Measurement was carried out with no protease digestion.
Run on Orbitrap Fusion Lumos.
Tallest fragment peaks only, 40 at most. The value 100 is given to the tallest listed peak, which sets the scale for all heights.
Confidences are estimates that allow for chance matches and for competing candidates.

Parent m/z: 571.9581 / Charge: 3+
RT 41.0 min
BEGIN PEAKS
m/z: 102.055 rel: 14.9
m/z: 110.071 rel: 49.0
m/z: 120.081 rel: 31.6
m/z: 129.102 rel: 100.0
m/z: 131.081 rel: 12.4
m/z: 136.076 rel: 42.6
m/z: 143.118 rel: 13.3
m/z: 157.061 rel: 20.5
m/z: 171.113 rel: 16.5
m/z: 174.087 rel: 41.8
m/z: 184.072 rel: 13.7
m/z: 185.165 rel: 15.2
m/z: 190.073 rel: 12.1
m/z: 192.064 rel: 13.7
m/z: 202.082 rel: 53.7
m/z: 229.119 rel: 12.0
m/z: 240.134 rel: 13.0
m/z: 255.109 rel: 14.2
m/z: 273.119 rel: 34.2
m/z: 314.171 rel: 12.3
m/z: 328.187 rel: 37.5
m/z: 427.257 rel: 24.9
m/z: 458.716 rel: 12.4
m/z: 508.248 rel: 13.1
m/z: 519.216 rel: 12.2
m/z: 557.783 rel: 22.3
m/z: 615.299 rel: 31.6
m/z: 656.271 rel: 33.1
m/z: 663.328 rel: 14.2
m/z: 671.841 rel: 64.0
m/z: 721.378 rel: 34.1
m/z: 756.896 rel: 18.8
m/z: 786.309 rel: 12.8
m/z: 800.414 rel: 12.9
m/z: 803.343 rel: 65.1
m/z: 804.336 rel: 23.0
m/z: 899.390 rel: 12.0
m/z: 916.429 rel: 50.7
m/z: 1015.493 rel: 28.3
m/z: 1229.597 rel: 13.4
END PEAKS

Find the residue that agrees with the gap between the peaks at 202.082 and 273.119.
The gap amounts to 71.037; the matching residue is alanine (A) at residue mass 71.037.

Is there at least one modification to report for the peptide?
None.

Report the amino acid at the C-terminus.
Asparagine [N].

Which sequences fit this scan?
NSAVLDVVIFHRDDN
Match confidence: 99%
Other candidates: -

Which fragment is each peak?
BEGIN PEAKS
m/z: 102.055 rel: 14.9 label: n/a
m/z: 110.071 rel: 49.0 label: Imm-H
m/z: 120.081 rel: 31.6 label: Imm-F
m/z: 129.102 rel: 100.0 label: n/a
m/z: 131.081 rel: 12.4 label: n/a
m/z: 136.076 rel: 42.6 label: n/a
m/z: 143.118 rel: 13.3 label: internal AV-CO
m/z: 157.061 rel: 20.5 label: n/a
m/z: 171.113 rel: 16.5 label: internal AV
m/z: 174.087 rel: 41.8 label: a2
m/z: 184.072 rel: 13.7 label: b2-H2O
m/z: 185.165 rel: 15.2 label: n/a
m/z: 190.073 rel: 12.1 label: n/a
m/z: 192.064 rel: 13.7 label: n/a
m/z: 202.082 rel: 53.7 label: b2
m/z: 229.119 rel: 12.0 label: internal LD
m/z: 240.134 rel: 13.0 label: n/a
m/z: 255.109 rel: 14.2 label: b3-H2O
m/z: 273.119 rel: 34.2 label: b3
m/z: 314.171 rel: 12.3 label: internal DVV
m/z: 328.187 rel: 37.5 label: internal VLD
m/z: 427.257 rel: 24.9 label: internal VLDV
m/z: 458.716 rel: 12.4 label: y7^2
m/z: 508.248 rel: 13.1 label: y8^2
m/z: 519.216 rel: 12.2 label: y4
m/z: 557.783 rel: 22.3 label: y9^2
m/z: 615.299 rel: 31.6 label: y10^2
m/z: 656.271 rel: 33.1 label: y5
m/z: 663.328 rel: 14.2 label: y11-NH3^2
m/z: 671.841 rel: 64.0 label: y11^2
m/z: 721.378 rel: 34.1 label: y12^2
m/z: 756.896 rel: 18.8 label: y13^2
m/z: 786.309 rel: 12.8 label: y6-NH3
m/z: 800.414 rel: 12.9 label: y14^2
m/z: 803.343 rel: 65.1 label: y6
m/z: 804.336 rel: 23.0 label: n/a
m/z: 899.390 rel: 12.0 label: y7-NH3
m/z: 916.429 rel: 50.7 label: y7
m/z: 1015.493 rel: 28.3 label: y8
m/z: 1229.597 rel: 13.4 label: y10
END PEAKS

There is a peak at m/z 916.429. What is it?
m/z 916.429 = y7; the last 7 residues (IFHRDDN), charge 1+.

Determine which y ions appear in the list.
y4, y5, y6, y7, y8, y9, y10, y11, y12, y13 and y14.

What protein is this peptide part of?
Allergen Cr-PI (LOC103514781, A0A1S4EI64), residues 999 to 1013.

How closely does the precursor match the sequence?
From the calculated m/z, 571.9567, an error of +2.5 ppm follows.